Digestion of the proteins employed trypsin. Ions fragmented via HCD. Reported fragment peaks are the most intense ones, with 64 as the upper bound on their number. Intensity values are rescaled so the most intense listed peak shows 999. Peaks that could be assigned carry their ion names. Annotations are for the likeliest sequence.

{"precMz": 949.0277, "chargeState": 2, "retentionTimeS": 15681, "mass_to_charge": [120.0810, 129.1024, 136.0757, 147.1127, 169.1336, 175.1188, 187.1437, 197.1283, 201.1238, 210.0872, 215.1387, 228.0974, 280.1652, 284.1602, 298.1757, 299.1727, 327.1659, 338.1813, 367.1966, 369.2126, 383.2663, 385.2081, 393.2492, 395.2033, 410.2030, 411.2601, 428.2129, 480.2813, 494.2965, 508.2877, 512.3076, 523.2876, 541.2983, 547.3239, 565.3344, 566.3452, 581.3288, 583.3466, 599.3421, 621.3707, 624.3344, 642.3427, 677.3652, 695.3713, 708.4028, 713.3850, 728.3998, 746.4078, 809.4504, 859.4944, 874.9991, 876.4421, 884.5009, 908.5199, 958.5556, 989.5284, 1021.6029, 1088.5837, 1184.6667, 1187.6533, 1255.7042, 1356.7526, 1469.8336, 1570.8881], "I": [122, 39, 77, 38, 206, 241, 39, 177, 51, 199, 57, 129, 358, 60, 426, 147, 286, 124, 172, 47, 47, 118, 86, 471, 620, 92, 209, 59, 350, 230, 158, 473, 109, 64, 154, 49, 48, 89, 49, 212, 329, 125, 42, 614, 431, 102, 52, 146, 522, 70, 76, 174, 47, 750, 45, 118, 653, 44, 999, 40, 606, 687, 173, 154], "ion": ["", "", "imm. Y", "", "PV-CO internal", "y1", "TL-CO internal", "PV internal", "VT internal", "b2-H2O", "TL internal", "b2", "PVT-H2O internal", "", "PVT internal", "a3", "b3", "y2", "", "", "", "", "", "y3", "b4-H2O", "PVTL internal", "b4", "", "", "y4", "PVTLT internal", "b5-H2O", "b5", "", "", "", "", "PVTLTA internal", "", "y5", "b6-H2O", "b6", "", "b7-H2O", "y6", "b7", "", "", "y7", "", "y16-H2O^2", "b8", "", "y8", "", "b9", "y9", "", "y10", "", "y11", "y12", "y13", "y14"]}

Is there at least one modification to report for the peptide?
Yes, record carbamylation on the N-terminus.

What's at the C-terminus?
It is arginine (R).

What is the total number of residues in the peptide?
It has 17 residues.

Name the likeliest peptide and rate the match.
(carb)-SPVTLTAYIVTSLLGYR
Posterior probability: 0.99
Competing matches: none found

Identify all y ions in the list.
y1, y2, y3, y4, y5, y6, y7, y8, y9, y10, y11, y12, y13 and y14.

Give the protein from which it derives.
CD109 antigen (CD109, Q6YHK3), residues 1044 to 1060.

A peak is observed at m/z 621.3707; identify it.
Assignment for m/z 621.3707: y5, i.e. the last 5 residues (LLGYR), charge 1+.